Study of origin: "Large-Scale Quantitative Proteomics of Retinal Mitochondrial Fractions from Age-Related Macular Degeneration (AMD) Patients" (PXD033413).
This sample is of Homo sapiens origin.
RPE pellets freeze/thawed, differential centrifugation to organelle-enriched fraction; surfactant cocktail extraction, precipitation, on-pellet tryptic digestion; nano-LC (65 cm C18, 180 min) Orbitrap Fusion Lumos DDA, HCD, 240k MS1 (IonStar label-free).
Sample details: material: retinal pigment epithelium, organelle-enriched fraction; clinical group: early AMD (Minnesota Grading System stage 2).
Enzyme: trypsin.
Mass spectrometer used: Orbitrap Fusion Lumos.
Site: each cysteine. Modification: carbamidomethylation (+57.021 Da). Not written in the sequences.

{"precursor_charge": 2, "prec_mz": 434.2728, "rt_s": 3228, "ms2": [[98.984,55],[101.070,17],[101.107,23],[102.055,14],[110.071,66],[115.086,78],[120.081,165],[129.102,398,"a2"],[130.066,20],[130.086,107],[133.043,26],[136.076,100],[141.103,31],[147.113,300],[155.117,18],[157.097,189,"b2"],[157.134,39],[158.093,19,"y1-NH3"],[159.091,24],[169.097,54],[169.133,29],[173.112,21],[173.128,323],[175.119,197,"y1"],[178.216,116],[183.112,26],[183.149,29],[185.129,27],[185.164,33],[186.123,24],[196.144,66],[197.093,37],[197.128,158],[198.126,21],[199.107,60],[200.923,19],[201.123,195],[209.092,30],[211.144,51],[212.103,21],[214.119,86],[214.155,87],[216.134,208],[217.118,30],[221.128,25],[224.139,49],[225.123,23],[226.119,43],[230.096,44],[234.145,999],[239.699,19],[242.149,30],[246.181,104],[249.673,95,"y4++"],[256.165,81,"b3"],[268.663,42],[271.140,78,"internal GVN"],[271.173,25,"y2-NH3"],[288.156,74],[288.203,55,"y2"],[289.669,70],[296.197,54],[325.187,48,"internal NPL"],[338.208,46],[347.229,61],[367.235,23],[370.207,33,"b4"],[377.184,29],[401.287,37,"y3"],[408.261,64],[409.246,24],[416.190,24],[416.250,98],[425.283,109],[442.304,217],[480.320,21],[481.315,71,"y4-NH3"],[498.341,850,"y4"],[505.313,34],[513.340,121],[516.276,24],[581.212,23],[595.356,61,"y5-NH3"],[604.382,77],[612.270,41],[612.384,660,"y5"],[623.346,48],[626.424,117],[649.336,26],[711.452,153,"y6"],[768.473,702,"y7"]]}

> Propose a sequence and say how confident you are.
VGVNPLLR
Confidence: 0.99

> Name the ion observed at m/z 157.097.
m/z 157.097 is due to b2, that is, the first 2 residues (VG), charge 1+.

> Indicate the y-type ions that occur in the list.
y1, y2, y3, y4, y5, y6 and y7.